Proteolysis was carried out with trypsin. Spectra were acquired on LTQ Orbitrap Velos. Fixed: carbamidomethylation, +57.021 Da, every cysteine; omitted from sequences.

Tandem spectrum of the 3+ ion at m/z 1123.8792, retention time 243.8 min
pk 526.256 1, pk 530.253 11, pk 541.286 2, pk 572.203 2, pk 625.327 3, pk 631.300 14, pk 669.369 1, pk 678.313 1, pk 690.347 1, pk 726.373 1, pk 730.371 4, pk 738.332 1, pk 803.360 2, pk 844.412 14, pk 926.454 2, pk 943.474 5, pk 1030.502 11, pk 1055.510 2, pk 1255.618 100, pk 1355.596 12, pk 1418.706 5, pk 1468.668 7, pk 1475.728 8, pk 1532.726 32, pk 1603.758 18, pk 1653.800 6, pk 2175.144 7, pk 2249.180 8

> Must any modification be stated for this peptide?
No modifications to list.

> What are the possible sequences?
LINEAGAEGAEGGDALGQLAGGYPQSVNVTPEER
Assignment confidence: very strong
Lower-ranked matches: none found

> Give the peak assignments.
y11 at 1255.618, y14 at 1532.726, y15 at 1603.758, y7 at 844.412, y5 at 631.300, b15 at 1355.596, y9 at 1030.502, y4 at 530.253, y13 at 1475.728, b16 at 1468.668, y12 at 1418.706, y8 at 943.474, y6 at 730.371, int PQSVNV at 625.327, b11 at 1055.510, b10 at 926.454, b5 at 541.286, int PQSVN at 526.256

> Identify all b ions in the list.
b5, b10, b11, b15 and b16.

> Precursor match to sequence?
Theoretical m/z = 1123.8780, thus error = +1.1 ppm.

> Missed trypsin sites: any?
Zero missed sites.